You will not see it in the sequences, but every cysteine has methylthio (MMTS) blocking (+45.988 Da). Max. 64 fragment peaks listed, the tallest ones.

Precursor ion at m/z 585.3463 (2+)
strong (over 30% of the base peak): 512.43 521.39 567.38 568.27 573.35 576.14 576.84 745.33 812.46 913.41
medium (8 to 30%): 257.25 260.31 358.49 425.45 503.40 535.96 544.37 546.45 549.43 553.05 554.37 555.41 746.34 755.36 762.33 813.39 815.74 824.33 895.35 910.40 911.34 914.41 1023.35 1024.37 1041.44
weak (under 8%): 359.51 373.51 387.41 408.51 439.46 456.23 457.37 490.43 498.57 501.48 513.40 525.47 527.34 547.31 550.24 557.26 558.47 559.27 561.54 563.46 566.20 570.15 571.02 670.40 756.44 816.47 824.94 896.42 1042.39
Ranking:
1) KKTGPPATELK (secure)
PTMs: none
Elemental formula: C52H92N14O16
Calculated monoisotopic mass: 1168.6816 Da
Mass error: -3.0 ppm
Cleavages seen: 5 of 10
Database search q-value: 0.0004
Residues whose order the peaks leave open: P5-E9, L10-K11
Peak labels:
257.25  b2
260.31  y2
512.43  b5 or b10(2+)
521.39  y10(2+)
576.14  precursor-H2O(2+)
755.36  y7
756.44  y7+i
812.46  y8
813.39  y8+i
895.35  y9-H2O
910.40  b9
911.34  b9+i
913.41  y9
914.41  y9+i
1041.44  y10
1042.39  y10+i

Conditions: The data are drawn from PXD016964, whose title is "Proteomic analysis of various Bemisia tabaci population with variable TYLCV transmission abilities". The sample comes from Bemisia tabaci. Sample conditions: material: whole adult insects; medium: cotton seedlings. Digestion protease: trypsin. Acquired on LTQ Orbitrap Velos. The fragment scans are low resolution (about ±0.5 m/z).